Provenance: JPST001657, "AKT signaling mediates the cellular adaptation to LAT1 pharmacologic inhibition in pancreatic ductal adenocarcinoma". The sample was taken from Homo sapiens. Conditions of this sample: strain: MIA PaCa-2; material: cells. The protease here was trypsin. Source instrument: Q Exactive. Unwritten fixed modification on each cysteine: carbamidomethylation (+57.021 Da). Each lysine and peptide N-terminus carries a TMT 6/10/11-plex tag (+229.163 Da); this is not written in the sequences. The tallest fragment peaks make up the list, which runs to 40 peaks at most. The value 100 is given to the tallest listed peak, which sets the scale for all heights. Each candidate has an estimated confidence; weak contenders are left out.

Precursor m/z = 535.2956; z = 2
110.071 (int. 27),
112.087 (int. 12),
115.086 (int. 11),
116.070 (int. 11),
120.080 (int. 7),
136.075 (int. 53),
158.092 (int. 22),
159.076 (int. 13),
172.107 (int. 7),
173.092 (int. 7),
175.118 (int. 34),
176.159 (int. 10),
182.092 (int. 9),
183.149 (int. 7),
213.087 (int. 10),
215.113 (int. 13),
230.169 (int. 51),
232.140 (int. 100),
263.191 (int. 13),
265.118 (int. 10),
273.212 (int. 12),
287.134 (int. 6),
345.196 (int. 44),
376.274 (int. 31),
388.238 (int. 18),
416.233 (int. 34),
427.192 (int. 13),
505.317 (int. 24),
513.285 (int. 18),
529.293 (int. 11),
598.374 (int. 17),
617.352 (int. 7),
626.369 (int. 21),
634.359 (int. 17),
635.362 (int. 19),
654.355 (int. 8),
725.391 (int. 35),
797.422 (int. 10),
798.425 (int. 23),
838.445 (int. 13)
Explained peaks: y1 (175.118), y2 (232.140), y6 (654.355), y7 (725.391), b1 (345.196), b2 (416.233), b3 (513.285), b4 (626.369), b6 (838.445), y1-NH3 (158.092), y2-NH3 (215.113), y4-NH3 (427.192), a2 (388.238), a4 (598.374), internal PD (213.087), Imm-R-NH3 (112.087), cleaved tag (230.169)
Leading candidate: DAPLPDGR
Probability correct: 99%
Close rivals: nothing close
Theoretical neutral mass: 1068.5767 Da
Error: -0.0 ppm
Share of listed intensity explained: 57%
Cleavages seen: 6 of 7
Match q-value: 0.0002
Protein match: Mediator of RNA polymerase II transcription subunit 1 (MED1, Q15648)
Residues: 379-386
Neutral mass: 1068.577 Da
Residues whose order the peaks leave open: P5-D6